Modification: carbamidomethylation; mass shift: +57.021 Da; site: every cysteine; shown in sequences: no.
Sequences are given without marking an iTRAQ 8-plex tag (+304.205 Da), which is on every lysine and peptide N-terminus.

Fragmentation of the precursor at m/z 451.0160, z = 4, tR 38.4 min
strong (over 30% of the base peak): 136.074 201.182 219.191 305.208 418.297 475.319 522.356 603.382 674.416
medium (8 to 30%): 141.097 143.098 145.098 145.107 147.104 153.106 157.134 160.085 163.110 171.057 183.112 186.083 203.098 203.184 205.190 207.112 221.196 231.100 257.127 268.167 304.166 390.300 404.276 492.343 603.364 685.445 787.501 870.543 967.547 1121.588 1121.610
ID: LGQALTEVYAK (0.90)
Chemical formula: C68[13C]14H137N19[15N]2O23 | Precursor error: -14.3 ppm | Intensity explained: 44% | Bond coverage: 6 of 10 | Protein: Vigilin (Hdlbp, Q8VDJ3) | Residues: 350-360 | Protein's organism: Mus musculus | Stretches of unproven order: T6-Y9, A10-K11
Peak annotations: [(136.074, "immonium Y"), (231.100, "int. TE"), (257.127, "int. GQA"), (390.300, "a1"), (418.297, "b1"), (475.319, "b2"), (522.356, "y2"), (603.382, "b3"), (674.416, "b4"), (787.501, "b5"), (870.543, "b6-H2O")]

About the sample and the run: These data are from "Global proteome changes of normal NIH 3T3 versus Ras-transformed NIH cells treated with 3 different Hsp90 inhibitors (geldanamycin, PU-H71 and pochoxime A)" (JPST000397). Taxon: Mus musculus. The sample: material: cultured fibroblast cells; time: 24 h treatment; medium: DMEM with 10% fetal bovine serum; mixed in run: normal NIH-3T3 and Ras-transformed NIH-3T3 cells treated with vehicle (DMSO), geldanamycin, PU-H71 or pochoxime A. enzyme=trypsin. The instrument used was TripleTOF 5600.